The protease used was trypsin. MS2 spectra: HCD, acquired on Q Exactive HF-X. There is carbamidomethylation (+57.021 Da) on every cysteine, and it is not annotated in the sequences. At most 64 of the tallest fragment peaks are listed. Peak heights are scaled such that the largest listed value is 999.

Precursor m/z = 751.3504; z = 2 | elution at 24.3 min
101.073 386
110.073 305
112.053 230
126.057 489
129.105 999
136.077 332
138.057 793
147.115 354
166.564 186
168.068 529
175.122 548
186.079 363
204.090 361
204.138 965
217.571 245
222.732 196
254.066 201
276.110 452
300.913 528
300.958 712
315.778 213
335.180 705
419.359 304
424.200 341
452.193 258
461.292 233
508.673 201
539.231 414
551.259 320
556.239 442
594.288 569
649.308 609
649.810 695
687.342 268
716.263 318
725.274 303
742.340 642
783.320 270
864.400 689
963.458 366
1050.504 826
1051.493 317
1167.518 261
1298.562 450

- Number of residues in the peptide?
  14 residues.

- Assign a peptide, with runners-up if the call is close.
  ADQHSVNQASEMGK
Estimated confidence: secure

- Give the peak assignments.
  101.07 [Q immonium] | 110.07 [H immonium] | 129.11 [y1-H2O] | 147.12 [y1] | 204.14 [y2] | 335.18 [y3] | 424.20 [a4] | 452.19 [b4] | 539.23 [b5] | 551.26 [y5] | 594.29 [y11++] | 649.31 [y12-H2O++] | 649.81 [y12-NH3++] | 742.34 [p-H2O++] | 864.40 [y8] | 963.46 [y9] | 1050.50 [y10] | 1167.52 [b11] | 1298.56 [b12]

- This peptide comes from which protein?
  HAD-IC family P-type ATPase (MX635_11990, A0AAW8RG08, Carnobacterium divergens), residues 396 to 409 (not unique: other genes encoding it, 1).

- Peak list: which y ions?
  y1, y2, y3, y5, y8, y9, y10 and y11.

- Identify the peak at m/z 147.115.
  The signal at m/z 147.115 corresponds to y1, namely the last residue (K), charge 1+.